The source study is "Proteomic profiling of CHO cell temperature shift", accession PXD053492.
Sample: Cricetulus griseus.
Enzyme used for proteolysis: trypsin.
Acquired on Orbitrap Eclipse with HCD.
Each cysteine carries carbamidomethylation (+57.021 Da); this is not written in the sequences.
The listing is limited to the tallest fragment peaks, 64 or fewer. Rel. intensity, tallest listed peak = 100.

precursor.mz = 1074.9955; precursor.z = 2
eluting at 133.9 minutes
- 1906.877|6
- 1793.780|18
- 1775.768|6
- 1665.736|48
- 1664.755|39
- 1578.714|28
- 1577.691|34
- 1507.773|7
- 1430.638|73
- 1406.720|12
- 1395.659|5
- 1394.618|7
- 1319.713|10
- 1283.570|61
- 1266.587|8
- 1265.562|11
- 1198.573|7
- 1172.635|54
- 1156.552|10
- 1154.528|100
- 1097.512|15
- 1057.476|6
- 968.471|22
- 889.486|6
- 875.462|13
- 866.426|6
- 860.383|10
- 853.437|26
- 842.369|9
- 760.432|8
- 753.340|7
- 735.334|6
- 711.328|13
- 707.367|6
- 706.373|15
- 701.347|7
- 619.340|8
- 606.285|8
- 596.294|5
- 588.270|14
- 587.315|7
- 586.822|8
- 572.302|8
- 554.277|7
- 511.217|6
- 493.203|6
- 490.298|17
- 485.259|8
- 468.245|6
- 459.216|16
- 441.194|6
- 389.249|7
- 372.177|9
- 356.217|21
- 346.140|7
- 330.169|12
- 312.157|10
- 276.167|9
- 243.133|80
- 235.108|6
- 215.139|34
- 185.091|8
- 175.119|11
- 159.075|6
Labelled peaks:
175.119	y1
215.139	a2
235.108	int(SF)
243.133	b2
276.167	y2
356.217	b3
372.177	int(EIE)
389.249	y3
485.259	b4
490.298	y4
511.217	int(ESFF)
554.277	b5-H2O
619.340	y5
701.347	b6-H2O
706.373	y6
853.437	y7
866.426	b7
968.471	y8
1097.512	y9
1154.528	y10
1265.562	y11-H2O
1283.570	y11
1430.638	y12
1664.755	y14
1775.768	y15-H2O
1793.780	y15
1906.877	y16
Putative IDs:
* IEIESFFEGEDFSETLTR (very strong, 99%)
PTMs: none; Calculated mass: 2147.9899 Da; Error: -6.3 ppm; Matched intensity: 59%; Cleavages seen: 15 of 17; Precursor neutral mass: 2147.976 Da; Order not shown by the fragments: I1-E2, S5-F6
Probably mixed in: TLSCPATEPQIEQDFTSFPSIDLQQMLK, charge 3, m/z 1075.51; its peaks: y6 760.432, b8 860.383, y7 875.462, y10 1172.635, b11 1198.573, y13 1507.773